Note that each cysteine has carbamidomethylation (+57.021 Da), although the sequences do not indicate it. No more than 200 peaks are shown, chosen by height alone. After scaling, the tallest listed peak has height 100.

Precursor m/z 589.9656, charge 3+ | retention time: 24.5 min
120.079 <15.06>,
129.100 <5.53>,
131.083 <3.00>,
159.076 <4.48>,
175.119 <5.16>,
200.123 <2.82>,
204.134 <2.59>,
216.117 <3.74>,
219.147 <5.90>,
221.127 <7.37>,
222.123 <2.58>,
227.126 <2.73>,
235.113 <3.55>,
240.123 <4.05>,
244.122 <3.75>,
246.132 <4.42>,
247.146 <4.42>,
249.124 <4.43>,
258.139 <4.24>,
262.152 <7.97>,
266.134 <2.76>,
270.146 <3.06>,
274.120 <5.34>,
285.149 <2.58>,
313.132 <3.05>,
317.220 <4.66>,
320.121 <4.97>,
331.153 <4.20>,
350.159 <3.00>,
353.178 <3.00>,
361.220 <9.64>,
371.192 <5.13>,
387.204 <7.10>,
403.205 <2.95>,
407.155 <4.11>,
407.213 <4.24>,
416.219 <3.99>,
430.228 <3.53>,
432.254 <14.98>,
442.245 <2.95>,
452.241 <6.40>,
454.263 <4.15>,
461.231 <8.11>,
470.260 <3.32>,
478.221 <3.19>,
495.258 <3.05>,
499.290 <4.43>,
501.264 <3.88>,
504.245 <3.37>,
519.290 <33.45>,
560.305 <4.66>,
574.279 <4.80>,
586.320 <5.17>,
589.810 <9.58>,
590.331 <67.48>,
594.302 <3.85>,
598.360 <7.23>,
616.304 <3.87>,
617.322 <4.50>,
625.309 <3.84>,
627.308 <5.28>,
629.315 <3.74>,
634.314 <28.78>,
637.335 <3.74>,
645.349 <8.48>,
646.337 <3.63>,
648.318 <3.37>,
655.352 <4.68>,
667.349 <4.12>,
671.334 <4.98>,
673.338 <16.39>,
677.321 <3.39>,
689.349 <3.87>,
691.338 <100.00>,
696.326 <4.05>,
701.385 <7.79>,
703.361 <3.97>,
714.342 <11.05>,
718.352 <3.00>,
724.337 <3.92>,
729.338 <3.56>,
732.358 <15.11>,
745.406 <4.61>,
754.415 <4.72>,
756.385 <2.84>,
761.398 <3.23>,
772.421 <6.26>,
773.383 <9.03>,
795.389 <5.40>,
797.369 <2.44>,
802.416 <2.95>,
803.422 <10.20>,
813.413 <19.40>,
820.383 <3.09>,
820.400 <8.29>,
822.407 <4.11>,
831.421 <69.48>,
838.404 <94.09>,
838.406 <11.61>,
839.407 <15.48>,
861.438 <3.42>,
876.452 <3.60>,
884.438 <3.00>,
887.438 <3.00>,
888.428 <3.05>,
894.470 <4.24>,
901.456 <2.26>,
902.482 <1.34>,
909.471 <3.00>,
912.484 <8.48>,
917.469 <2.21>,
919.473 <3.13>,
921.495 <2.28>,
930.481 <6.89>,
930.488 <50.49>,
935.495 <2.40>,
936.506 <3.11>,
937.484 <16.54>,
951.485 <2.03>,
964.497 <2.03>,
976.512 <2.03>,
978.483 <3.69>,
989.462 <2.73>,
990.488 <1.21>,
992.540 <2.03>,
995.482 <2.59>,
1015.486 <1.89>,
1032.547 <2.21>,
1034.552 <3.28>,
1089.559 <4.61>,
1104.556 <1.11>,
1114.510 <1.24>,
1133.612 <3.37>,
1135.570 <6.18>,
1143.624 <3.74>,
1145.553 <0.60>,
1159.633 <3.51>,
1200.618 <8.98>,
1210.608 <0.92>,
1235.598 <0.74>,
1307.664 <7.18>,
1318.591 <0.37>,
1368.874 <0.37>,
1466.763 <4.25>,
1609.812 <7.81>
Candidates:
* SASSKPSSVVFGDSAVSR: almost certain
Mods: none
Chemical formula: C74H122N22O28
Precursor error: -2.8 ppm
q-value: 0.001
Observed mass: 1766.875 Da
Stretches of unproven order: S1-A2, S3-K5
Assignments: imm(F) 120.079; a2 131.083; b2 159.076; y1 175.119; internal-VF 247.146; y2 262.152; y3 361.220; internal-PSSV 371.192; internal-FGDS 407.155; b9-H2O++ 407.213; b9++ 416.219; y4 432.254; b5 461.231; internal-PSSVV 470.260; y5 519.290; y6-H2O 616.304; b13++ 625.309; b7-H2O 627.308; y6 634.314; y7-H2O 673.338; y7 691.338; b8-H2O 714.342; b8 732.358; a9 803.422; b9-H2O 813.413; y8-H2O 820.400; b9 831.421; y8 838.406; b10-H2O 912.484; y9-H2O 919.473; b10 930.488; y9 937.484; y12 1210.608; y13 1307.664; y16 1609.812

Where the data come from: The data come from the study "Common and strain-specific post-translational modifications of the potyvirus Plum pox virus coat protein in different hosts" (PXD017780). Sample details: material: purified virions; extract: phosphopeptide enrichment (IMAC). The digestion used trypsin. The instrument was TripleTOF 5600.